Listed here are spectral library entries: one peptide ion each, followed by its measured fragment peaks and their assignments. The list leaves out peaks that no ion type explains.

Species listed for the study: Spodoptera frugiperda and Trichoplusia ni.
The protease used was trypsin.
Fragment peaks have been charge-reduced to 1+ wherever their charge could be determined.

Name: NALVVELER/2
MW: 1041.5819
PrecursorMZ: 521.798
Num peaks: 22
157.134 2 AL-CO internal
158.093 28 a2
175.119 8 y1
185.129 2 AL internal
185.165 8 LV-CO internal
186.088 29 b2
213.160 3 LV internal
271.177 6 a3
281.161 4 b3-H2O
282.144 5 b3-NH3
287.137 1 y2-NH3
299.172 39 b3
304.161 3 y2
328.189 1 VVE internal
398.239 5 b4
400.219 2 y3-NH3
417.246 8 y3
546.288 19 y4
645.358 80 y5
744.426 100 y6
857.510 64 y7
928.547 3 y8
Reliability: confident

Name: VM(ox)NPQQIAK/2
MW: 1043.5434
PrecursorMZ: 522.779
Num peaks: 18
129.102 4 y1-H2O
130.086 4 y1-NH3
147.113 16 y1
183.113 13 b2-CH4SO
218.150 18 y2
247.111 45 b2
297.156 6 b3-CH4SO
331.235 5 y3
354.178 13 PQQ internal
459.294 8 y4
464.736 6 y8-NH3++
467.265 5 PQQI internal
468.221 13 NPQQ internal
490.782 18 precursor-CH4SO++
684.406 100 y6
798.447 99 y7
881.480 6 y8-CH4SO
945.485 18 y8
Reliability: confident

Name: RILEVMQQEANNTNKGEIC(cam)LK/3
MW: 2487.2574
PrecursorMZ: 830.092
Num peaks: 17
129.102 17 y1-H2O
147.113 15 y1
260.199 13 y2
420.228 49 y3
512.322 25 b4
533.308 13 y4
564.296 22 b9++
611.390 70 b5
719.378 47 y6
742.428 100 b6
824.094 26 precursor-H2O+++
870.491 67 b7
1099.599 20 a9
1127.593 45 b9
1198.630 16 b10
1361.688 20 y12
1955.970 32 b17
Reliability: confident

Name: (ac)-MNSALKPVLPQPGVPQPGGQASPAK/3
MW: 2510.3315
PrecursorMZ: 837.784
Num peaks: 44
129.102 2 y1-H2O
155.082 13 PG internal
174.059 2 b1
197.129 2 PV internal
198.124 7 PQ-CO internal
226.119 33 PQ internal
226.156 9 KP internal
254.150 8 PGV internal
288.102 3 b2
310.212 5 PVL internal
315.203 5 y3
340.162 3 QPGG internal
357.123 9 b3-H2O
375.133 5 b3
380.193 5 PQPG internal
402.235 3 y4
411.200 2 PGGQA internal
428.160 18 b4-H2O
438.308 13 LKPV internal
446.171 18 b4
462.237 2 y10-NH3++
473.273 2 y5
479.261 4 PQPGV internal
498.231 6 PGGQAS internal
535.321 2 PVLPQ internal
559.255 10 b5
658.352 2 y7
715.373 3 y8
794.418 3 y9-H2O
812.427 85 y9
883.469 8 b8
923.459 4 y10-NH3
968.557 4 a9
979.526 4 b9-NH3
996.554 20 b9
1019.526 2 y11-H2O
1020.507 3 y11-NH3
1037.538 100 y11
1221.667 21 b11
1273.662 2 y14-NH3
1290.681 36 y14
1375.740 3 b13
1474.813 6 b14
1515.797 2 y16
Reliability: confident

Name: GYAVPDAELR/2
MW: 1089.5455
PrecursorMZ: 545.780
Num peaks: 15
136.076 3 imm Y
193.097 14 a2
221.092 25 b2
288.204 6 y2
292.129 43 b3
363.203 3 a4
391.195 2 b4
400.221 1 y7++
413.166 1 PDAE internal
488.283 14 y4
603.312 3 y5
683.336 2 y6-NH3
700.363 100 y6
799.433 8 y7
870.468 12 y8
Reliability: confident

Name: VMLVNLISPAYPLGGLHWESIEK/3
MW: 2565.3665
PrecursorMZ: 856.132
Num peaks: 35
136.076 2 imm Y
169.097 8 PA internal
185.092 1 SP internal
185.164 1 LV-CO internal
199.180 1 LI-CO internal
200.139 5 NL-CO internal
201.125 4 IS internal
203.122 12 a2
213.160 2 LV internal
214.119 2 VN internal
227.176 1 LI internal
228.135 6 NL internal
231.116 23 b2
245.131 2 ML internal
256.129 12 SPA internal
258.146 1 y2-H2O
276.155 1 y2
327.202 11 LVN internal
332.161 6 PAY internal
341.219 4 NLI internal
344.200 13 b3
419.192 6 SPAY internal
476.276 1 y4
540.291 3 b5-NH3
670.397 3 b6
791.401 5 y6
928.455 5 y7
1098.558 4 y9
1155.590 20 y10
1268.672 2 y11
1347.707 5 y12-H2O
1365.718 100 y12
1528.786 19 y13
1696.874 26 y15
1783.906 19 y16
Reliability: confident